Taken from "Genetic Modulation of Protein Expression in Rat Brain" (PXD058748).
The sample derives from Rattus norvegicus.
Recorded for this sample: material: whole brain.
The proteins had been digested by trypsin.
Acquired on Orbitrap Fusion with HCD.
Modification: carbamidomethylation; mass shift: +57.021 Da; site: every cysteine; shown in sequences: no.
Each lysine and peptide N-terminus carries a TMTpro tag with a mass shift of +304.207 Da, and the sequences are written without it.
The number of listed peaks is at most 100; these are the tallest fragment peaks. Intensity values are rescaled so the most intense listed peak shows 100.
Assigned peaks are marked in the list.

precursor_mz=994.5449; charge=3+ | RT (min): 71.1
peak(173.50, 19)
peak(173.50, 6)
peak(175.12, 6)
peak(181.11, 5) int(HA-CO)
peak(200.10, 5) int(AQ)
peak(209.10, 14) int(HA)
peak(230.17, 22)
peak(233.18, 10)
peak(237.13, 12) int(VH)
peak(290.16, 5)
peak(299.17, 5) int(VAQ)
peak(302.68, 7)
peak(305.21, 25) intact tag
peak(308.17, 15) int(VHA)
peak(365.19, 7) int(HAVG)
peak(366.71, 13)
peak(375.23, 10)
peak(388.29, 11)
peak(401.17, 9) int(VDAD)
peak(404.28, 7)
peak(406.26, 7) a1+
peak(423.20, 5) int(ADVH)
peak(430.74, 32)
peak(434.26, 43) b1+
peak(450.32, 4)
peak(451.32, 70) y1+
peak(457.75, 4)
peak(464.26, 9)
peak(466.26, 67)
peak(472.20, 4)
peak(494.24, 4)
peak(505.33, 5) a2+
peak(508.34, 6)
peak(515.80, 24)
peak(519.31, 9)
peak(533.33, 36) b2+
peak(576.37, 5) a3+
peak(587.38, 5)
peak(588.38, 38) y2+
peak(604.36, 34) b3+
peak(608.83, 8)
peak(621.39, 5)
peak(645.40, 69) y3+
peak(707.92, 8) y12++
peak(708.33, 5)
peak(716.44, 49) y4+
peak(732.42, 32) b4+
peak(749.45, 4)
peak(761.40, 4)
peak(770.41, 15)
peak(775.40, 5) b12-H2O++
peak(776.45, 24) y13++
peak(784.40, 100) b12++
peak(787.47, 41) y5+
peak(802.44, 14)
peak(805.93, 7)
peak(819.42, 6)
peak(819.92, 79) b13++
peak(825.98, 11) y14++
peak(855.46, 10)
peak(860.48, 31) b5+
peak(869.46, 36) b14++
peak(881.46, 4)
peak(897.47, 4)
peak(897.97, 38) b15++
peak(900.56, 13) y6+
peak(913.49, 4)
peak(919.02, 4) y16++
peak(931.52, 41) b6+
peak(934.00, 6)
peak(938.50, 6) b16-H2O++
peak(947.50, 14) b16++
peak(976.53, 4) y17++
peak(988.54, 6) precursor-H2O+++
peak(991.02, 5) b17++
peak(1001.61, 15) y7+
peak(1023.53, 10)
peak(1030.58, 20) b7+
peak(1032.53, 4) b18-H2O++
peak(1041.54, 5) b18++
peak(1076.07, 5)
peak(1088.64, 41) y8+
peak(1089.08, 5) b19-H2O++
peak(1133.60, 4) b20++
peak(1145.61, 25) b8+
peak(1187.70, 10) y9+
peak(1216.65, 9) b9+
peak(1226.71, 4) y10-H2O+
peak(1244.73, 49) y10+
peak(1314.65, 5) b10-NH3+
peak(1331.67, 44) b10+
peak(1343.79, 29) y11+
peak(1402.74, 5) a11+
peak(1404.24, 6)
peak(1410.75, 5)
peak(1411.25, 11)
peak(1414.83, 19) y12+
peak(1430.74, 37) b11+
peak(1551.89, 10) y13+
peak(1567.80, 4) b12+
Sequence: EVAQQAVDADVHAVGVSTLAAGHK - 0.99
Matched intensity: 76%
Species: Rattus norvegicus
Observed mass: 2980.613 Da
Order not shown by the fragments: none